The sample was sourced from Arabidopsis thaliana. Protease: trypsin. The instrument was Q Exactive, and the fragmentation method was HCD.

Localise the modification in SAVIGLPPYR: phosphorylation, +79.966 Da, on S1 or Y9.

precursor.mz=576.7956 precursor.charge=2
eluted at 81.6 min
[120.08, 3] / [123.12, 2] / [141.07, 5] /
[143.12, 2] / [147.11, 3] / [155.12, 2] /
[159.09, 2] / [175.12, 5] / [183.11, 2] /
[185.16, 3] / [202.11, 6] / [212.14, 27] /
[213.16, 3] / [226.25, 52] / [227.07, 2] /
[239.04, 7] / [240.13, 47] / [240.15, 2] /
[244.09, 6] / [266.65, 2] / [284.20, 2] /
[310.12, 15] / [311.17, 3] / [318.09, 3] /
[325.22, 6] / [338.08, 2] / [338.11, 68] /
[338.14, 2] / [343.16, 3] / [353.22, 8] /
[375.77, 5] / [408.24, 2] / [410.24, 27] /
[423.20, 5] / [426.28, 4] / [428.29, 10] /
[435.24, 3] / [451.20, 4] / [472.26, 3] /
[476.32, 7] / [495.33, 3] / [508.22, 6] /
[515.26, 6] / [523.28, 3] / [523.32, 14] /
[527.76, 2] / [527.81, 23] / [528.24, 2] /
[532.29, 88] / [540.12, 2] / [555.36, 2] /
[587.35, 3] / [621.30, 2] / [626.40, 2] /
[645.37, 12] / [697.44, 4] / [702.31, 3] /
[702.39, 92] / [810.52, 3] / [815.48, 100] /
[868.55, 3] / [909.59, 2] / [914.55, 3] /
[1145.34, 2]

Agreement with y4 at 532.29, y6 at 702.39 and y7 at 815.48 is found for S1 but not for Y9. The modification is located at S1, i.e. S(ph)AVIGLPPYR.

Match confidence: 99%
Peak assignments: 175.12 = y1 | 435.24 = y3 | 532.29 = y4 | 645.37 = y5 | 702.39 = y6 | 815.48 = y7 | 408.24 = y7(2+) | 914.55 = y8 | 239.04 = b2 | 338.11 = b3 | 451.20 = b4 | 508.22 = b5 | 621.30 = b6 | 515.26 = y4-NH3 | 141.07 = b2-H3PO4 | 240.13 = b3-H3PO4 | 353.22 = b4-H3PO4 | 410.24 = b5-H3PO4 | 523.32 = b6-H3PO4 | 310.12 = a3 | 423.20 = a4 | 527.81 = prec-H3PO4(2+) | 185.16 = internal VI-CO | 213.16 = internal VI | 284.20 = internal AVI